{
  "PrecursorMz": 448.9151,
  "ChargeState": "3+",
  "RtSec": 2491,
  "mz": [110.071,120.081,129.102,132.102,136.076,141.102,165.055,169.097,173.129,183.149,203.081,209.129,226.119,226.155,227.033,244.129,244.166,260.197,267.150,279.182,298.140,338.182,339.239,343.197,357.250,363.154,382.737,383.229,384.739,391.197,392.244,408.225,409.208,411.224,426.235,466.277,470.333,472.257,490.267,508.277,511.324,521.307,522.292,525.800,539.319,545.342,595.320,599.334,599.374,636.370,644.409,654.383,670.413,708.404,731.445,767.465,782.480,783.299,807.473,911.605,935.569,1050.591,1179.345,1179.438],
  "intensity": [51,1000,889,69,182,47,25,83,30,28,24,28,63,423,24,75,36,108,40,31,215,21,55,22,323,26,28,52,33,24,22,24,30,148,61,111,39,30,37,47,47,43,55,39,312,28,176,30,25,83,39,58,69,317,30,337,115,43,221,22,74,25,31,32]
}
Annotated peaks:
imm. F: 120.081
y5: 708.404
y6: 807.473
imm. Y: 136.076
y4: 595.320
y3: 466.277
y7: 935.569
a2: 267.150
y8^2+: 525.800
int. FDKV: 490.267
y9^2+: 599.334
y8: 1050.591
int. FDK: 391.197
int. DKV: 343.197
y2: 338.182
Candidates, best first:
#1 FFDKVIEKRY (99%)
Mods: none
Chemical formula: C65H97N15O16
Monoisotopic mass: 1343.7238 Da
Share of listed intensity explained: 34%
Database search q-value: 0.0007
Measured neutral mass: 1343.723 Da
Order not shown by the fragments: R9-Y10

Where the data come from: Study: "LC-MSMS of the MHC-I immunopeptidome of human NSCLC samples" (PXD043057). Sample from Homo sapiens. Conditions of this sample: material: lung tumor tissue; clinical group: non-small cell lung carcinoma; extract: MHC class I immunoprecipitation (W6/32), eluted peptides. Digestion enzyme: none used. Spectra were acquired on orbitrap.